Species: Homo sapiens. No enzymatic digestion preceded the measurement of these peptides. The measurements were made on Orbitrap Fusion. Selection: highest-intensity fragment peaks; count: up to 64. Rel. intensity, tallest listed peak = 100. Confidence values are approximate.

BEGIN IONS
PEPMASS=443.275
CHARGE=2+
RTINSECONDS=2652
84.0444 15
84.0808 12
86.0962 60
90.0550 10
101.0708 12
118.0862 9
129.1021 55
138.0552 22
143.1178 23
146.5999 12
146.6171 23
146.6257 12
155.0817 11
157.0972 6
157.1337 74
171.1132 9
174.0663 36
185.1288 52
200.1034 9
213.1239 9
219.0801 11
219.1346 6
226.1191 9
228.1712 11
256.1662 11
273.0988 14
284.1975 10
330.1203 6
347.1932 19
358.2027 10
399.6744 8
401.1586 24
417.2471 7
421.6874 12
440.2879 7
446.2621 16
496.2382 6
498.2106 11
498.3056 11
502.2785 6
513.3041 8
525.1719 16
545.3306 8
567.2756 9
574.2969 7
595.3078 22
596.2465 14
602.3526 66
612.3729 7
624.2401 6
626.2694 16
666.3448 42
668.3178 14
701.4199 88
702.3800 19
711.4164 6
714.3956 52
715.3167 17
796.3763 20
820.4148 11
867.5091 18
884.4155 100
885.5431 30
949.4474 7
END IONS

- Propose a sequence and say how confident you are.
  1. ALVGVVKEA 99%

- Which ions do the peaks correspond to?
  imm. E-18 at 84.04, imm. K-17 at 84.08, imm. L/I at 86.10, y1 at 90.06, a2 at 157.13, b2 at 185.13, internal-VGV at 256.17, b3 at 284.20, y3 at 347.19, b5 at 440.29, y4 at 446.26, y5 at 545.33, y6 at 602.35, y7 at 701.42, precursor at 885.54

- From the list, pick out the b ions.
  b2, b3 and b5.

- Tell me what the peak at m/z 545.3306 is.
  That's y5 at m/z 545.3306, in other words the last 5 residues (VVKEA), charge 1+.